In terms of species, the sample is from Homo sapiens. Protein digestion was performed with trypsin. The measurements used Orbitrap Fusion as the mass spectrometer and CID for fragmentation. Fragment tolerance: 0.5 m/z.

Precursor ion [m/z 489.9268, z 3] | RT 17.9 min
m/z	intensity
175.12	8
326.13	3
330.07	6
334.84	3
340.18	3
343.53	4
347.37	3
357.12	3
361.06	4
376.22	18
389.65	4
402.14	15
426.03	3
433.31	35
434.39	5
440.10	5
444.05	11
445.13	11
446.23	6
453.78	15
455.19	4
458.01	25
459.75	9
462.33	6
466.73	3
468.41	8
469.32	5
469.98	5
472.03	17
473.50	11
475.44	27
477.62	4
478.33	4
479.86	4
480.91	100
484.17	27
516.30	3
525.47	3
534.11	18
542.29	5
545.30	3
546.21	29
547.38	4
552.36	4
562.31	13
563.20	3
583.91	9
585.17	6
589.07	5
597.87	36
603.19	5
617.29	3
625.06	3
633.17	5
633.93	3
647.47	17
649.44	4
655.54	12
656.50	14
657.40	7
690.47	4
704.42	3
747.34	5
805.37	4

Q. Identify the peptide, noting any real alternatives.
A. (tmt)-RFTSGQC(cam)QVR (0.99)

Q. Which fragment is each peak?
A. 175.12 y1+ | 402.14 y3+ | 453.78 b6++ | 468.41 y8++ | 484.17 prec-H2O+++ | 534.11 b7++ | 562.31 y4+ | 563.20 y4+ 13C | 597.87 b8++ | 647.47 b9++ | 690.47 y5+ | 747.34 y6+

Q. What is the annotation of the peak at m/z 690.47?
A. m/z 690.47 is y5+: the last 5 residues (QCQVR), charge 1+.

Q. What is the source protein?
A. 1-acyl-sn-glycerol-3-phosphate acyltransferase alpha (AGPAT1, Q99943), residues 223 to 232.

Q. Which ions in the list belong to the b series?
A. b6, b7, b8 and b9.